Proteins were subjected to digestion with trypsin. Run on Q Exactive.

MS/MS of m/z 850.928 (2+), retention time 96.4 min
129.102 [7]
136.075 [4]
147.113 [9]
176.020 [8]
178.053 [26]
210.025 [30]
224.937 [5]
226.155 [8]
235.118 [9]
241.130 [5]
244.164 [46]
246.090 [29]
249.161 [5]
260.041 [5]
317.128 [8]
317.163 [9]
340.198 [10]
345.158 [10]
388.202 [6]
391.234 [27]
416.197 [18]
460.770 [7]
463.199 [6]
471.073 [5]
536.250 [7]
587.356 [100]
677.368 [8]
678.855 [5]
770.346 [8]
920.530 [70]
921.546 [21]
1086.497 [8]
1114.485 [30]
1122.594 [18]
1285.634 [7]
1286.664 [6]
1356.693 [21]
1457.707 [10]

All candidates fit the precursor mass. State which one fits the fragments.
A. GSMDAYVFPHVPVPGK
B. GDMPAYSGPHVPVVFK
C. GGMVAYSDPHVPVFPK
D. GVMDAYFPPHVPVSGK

It is C, GGMVAYSDPHVPVFPK. The matched b and y ions number 1 for A, 1 for B, 15 for C and 1 for D.

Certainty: 99%
Peak labels:
y1 147.113
y2 244.164
y3 391.234
y5 587.356
y8 920.530
y8(2+) 460.770
y10 1122.594
y11 1285.634
y12 1356.693
y12(2+) 678.855
b3 246.090
b4 345.158
b5 416.197
b11 1114.485
b14 1457.707
y1-H2O 129.102
y2-H2O 226.155
a4 317.163
a5 388.202
a11 1086.497
int(PH) 235.118
imm Y 136.075